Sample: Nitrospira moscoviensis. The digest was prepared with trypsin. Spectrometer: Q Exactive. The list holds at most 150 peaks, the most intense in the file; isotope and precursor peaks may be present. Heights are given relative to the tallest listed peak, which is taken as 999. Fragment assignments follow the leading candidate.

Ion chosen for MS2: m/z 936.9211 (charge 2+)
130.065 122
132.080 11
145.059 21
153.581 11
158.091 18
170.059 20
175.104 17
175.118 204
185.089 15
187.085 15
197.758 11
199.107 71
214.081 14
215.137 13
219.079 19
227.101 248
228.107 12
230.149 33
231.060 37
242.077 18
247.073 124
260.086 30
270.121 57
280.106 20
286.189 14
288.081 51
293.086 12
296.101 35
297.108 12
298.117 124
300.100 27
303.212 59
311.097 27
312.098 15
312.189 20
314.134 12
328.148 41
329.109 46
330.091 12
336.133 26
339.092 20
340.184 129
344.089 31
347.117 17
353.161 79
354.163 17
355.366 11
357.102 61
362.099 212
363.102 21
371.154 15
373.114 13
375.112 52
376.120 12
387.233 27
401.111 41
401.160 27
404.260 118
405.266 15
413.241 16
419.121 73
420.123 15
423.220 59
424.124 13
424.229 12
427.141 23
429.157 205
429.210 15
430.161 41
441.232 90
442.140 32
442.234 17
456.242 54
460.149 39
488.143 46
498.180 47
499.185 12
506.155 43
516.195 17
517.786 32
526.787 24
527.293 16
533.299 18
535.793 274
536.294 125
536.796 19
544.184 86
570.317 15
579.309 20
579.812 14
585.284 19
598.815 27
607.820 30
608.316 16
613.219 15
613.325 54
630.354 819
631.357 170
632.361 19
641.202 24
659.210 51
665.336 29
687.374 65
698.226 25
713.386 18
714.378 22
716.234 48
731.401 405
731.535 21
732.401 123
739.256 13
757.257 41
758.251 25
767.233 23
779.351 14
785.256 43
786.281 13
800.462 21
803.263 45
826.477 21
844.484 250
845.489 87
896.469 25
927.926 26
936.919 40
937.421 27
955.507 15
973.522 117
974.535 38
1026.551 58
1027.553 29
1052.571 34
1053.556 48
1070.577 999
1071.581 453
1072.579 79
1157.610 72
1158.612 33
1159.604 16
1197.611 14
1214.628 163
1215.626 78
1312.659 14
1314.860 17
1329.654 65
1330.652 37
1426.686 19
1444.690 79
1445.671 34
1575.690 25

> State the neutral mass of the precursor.
1871.828 Da = 2 × (m/z − 1.00728).

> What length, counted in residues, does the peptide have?
Residues: 16.

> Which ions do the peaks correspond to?
* 175.118 = y1 +R
* 303.212 = y2 +K
* 404.260 = y3 +T
* 533.299 = y4 +E
* 630.354 = y5 +P
* 731.401 = y6 +T
* 844.484 = y7 +L
* 973.522 = y8 +E
* 1070.577 = y9 +P
* 535.793 = y9²⁺
* 1157.610 = y10 +S
* 579.309 = y10²⁺
* 1214.628 = y11 +G
* 607.820 = y11²⁺
* 1329.654 = y12 +D
* 665.336 = y12²⁺
* 1444.690 = y13 +D
* 298.117 = b2 +(-17.03)-QW
* 429.157 = b3 +M
* 544.184 = b4 +D
* 659.210 = b5 +D
* 716.234 = b6 +G
* 803.263 = b7 +S
* 158.091 = y1-NH3
* 286.189 = y2-NH3
* 387.233 = y3-NH3
* 613.325 = y5-NH3
* 713.386 = y6-H2O
* 714.378 = y6-NH3
* 826.477 = y7-H2O
* 955.507 = y8-H2O
* 1052.571 = y9-H2O
* 1053.556 = y9-NH3
* 526.787 = y9-H2O²⁺
* 1197.611 = y11-NH3
* 598.815 = y11-H2O²⁺
* 280.106 = b2-H2O
* 641.202 = b5-H2O
* 698.226 = b6-H2O
* 785.256 = b7-H2O
* 270.121 = a2
* 401.160 = a3
* 936.919 = precursor²⁺
* 145.059 = GS internal
* 185.089 = SP internal
* 199.107 = TP internal
* 215.137 = LT internal
* 219.079 = MD-CO internal
* 227.101 = PE internal
* 230.149 = TK internal
* 231.060 = DD internal
* 242.077 = DGS-H2O internal
* 247.073 = MD internal
* 260.086 = DGS internal
* 288.081 = DDG internal
* 312.189 = LTP internal
* 314.134 = SPE internal
* 328.148 = TPE internal
* 340.184 = PEL internal
* 362.099 = MDD internal
* 371.154 = GSPE internal
* 375.112 = DDGS internal
* 419.121 = MDDG internal
* 441.232 = PELT internal
* 456.242 = PETK internal
* 228.107 = PE internal iso1
* 363.102 = MDD internal iso1
* 405.266 = y3 iso1
* 420.123 = MDDG internal iso1
* 430.161 = b3 iso1
* 442.234 = PELT internal iso1
* 527.293 = y9-H2O²⁺ iso1
* 536.294 = y9²⁺ iso1
* 536.796 = y9²⁺ iso2
* 579.812 = y10²⁺ iso1
* 608.316 = y11²⁺ iso1
* 631.357 = y5 iso1
* 632.361 = y5 iso2
* 732.401 = y6 iso1
* 845.489 = y7 iso1
* 937.421 = precursor²⁺ iso1
* 1071.581 = y9 iso1
* 1072.579 = y9 iso2
* 1158.612 = y10 iso1
* 1215.626 = y11 iso1
* 1330.652 = y12 iso1

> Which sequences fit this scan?
(-17.03)-QWMDDGSPELTPETKR (confidence 99%)

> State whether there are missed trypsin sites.
Cleavage did not occur after K15; the total is 1.

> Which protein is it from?
Putative Nitrite oxidoreductase, alpha subunit (NITMOv2_4033, A0A0K2GIJ5), residues 142 to 157; number of other genes with the same peptide: 3.

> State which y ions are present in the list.
y1, y2, y3, y4, y5, y6, y7, y8, y9, y10, y11, y12 and y13.

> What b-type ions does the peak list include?
b2, b3, b4, b5, b6 and b7.